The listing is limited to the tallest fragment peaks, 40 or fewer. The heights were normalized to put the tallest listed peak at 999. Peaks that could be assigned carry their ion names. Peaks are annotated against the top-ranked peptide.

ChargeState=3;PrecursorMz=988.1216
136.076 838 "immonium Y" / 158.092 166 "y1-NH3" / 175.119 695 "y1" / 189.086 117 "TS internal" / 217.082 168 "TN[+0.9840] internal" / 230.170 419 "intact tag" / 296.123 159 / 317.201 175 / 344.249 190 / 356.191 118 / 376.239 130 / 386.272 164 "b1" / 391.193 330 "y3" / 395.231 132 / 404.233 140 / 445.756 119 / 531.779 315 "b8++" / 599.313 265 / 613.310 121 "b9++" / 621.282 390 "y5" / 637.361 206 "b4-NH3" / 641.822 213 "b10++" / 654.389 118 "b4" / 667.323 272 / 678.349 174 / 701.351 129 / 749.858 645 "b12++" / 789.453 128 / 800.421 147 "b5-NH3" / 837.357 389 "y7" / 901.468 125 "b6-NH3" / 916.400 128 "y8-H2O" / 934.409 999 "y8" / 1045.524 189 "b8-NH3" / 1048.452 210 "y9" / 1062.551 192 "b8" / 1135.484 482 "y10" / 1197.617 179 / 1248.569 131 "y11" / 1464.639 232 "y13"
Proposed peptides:
1) [+229.1629]-RGPNYTSGYGTN[+0.9840]SELSNPSETESER (98%)
Mods: a TMT 6/10/11-plex tag on the N-terminus and deamidation on N12
Molecular formula: C119[13C]4H189N34[15N]O50
Mass error: +0.1 ppm
Backbone bonds with an ion: 14 of 24
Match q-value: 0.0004
Source protein: RNA-binding protein FXR1 (FXR1, P51114)
Position in protein: 391-415
Protein's organism: Homo sapiens
Stretches of unproven order: G2-N4, Y5-G8, T11-N12, S13-E14, S19-E20, T21-E22, S23-E24

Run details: Sample organism: Homo sapiens. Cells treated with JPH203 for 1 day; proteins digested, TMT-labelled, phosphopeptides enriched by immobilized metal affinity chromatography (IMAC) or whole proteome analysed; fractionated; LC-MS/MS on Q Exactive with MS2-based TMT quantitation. Recorded for this sample: strain: KKU-213; material: biliary tract cancer cells; extract: whole proteome. Proteins were proteolysed with trypsin. The instrument in this experiment was Q Exactive.